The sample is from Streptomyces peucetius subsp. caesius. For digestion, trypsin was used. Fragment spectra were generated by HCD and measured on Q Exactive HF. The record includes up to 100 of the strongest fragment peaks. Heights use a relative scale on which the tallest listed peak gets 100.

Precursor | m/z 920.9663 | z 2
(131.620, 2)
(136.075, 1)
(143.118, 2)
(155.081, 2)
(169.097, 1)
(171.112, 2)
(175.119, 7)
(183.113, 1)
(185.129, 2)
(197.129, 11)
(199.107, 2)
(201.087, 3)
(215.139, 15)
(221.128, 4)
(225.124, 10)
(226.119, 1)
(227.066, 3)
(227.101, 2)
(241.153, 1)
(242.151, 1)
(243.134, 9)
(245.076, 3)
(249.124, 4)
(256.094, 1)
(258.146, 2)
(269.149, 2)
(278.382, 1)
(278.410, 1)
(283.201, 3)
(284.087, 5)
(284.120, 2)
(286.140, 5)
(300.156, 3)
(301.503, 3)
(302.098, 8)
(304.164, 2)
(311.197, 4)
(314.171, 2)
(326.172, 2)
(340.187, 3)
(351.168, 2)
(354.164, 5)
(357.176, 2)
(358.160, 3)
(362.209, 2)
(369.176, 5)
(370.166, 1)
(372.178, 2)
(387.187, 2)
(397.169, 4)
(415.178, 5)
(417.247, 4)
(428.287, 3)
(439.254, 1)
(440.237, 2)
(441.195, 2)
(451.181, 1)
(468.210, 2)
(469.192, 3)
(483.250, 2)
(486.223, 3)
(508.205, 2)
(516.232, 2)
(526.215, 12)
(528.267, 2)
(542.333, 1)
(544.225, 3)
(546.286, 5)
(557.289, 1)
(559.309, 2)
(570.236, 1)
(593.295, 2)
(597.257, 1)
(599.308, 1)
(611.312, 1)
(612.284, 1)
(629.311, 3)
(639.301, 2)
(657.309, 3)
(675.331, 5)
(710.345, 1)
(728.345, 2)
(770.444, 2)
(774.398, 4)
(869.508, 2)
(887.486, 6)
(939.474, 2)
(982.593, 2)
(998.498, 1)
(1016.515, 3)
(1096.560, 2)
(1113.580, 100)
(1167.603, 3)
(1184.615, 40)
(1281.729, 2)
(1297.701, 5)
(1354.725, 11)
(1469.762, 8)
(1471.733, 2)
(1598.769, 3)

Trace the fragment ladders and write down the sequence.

Precursor: m/z 920.9663; charge: 2+; neutral mass: 1839.918 Da.

y ladder (C-terminus first), start = water + proton (19.018):
y1 175.119: +156.101 = R
y2 304.164: +129.045 = E
y3 417.247: +113.083 = L/I
y4 546.286: +129.039 = E
y5 675.331: +129.045 = E
y6 774.398: +99.067 = V
y7 887.486: +113.088 = L/I
y8 1016.515: +129.029 = E
y9 1113.580: +97.065 = P
y10 1184.615: +71.035 = A
y11 1297.701: +113.086 = L/I
y12 1354.725: +57.024 = G
y13 1469.762: +115.037 = D
From the final y ion to the whole peptide (MH+): 371.16 = an open gap

b series, N-terminal end first, starting from the mass of a proton (1.007):
b2 243.134: +242.127 = a gap that could be E + L/I, or K + N
b3 372.178: +129.044 = E
b5 544.225: +172.047 = a gap that could be D + G
b6 657.309: +113.084 = L/I
b7 728.345: +71.036 = A

The steps fix [242.127]EDGLAPELVEELER, where a mass stands for residues that they leave open. L is written for L/I.

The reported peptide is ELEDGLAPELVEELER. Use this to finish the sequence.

The gap of 242.127 is EL, calculated 242.127.
Its calculated mass is 1839.910 Da, and the precursor gives 1839.918.

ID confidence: firm
Fragment annotation: 175.12 [y1], 304.16 [y2], 417.25 [y3], 546.29 [y4], 675.33 [y5], 774.40 [y6], 887.49 [y7], 1016.52 [y8], 1113.58 [y9], 557.29 [y9^2], 1184.62 [y10], 1297.70 [y11], 1354.73 [y12], 1469.76 [y13], 1598.77 [y14], 243.13 [b2], 372.18 [b3], 544.23 [b5], 657.31 [b6], 728.35 [b7], 1096.56 [y9-17], 1167.60 [y10-17], 225.12 [b2-18], 354.16 [b3-18], 469.19 [b4-18], 526.22 [b5-18], 639.30 [b6-18], 710.35 [b7-18], 215.14 [a2], 516.23 [a5], 629.31 [a6], 143.12 [int(GL-28)], 169.10 [int(AP)], 171.11 [int(GL)], 185.13 [int(LA)], 199.11 [int(PE-28)], 227.07 [int(ED-18)], 227.10 [int(PE)], 242.15 [int(GLA)], 245.08 [int(ED)], 284.09 [int(EDG-18)], 286.14 [int(DGL)], 302.10 [int(EDG)], 340.19 [int(PEL)], 357.18 [int(DGLA)], 358.16 [int(LED)], 439.25 [int(PELV)]